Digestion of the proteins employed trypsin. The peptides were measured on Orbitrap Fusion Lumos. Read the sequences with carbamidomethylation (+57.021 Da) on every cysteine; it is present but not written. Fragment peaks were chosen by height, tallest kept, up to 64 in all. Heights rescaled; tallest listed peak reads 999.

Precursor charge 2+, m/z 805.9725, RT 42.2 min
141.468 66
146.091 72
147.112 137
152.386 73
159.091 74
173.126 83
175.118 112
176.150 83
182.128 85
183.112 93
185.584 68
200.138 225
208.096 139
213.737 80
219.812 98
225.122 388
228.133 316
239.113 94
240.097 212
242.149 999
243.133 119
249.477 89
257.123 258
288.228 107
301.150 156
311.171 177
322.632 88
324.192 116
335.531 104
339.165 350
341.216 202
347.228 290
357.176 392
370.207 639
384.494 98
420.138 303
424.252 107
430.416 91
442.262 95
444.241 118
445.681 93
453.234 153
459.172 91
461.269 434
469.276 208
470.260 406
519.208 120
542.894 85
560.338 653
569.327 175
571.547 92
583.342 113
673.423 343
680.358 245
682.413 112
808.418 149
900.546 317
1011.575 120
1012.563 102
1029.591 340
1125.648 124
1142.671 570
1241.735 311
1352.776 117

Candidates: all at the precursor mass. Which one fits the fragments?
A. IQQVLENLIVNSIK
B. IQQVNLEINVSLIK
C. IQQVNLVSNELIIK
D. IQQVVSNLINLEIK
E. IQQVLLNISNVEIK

Answer: A

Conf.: very strong
Ion assignments: [(242.15, "b2"), (560.34, "y5"), (370.21, "b3"), (1142.67, "y10"), (461.27, "y4"), (470.26, "int. QVLE"), (357.18, "int. LEN"), (225.12, "b2-NH3"), (339.17, "int. LEN-H2O"), (673.42, "y6"), (1029.59, "y9"), (900.55, "y8"), (228.13, "int. QV"), (1241.74, "y11"), (347.23, "y3"), (257.12, "int. QQ"), (200.14, "int. QV-CO"), (469.28, "b4"), (341.22, "int. QVL"), (301.15, "int. VNS"), (808.42, "b7-NH3"), (147.11, "y1"), (1125.65, "y10-NH3"), (1011.58, "y9-H2O"), (243.13, "int. LE"), (444.24, "y4-NH3"), (1352.78, "y12-NH3"), (1012.56, "y9-NH3"), (442.26, "y8-NH3^2+")]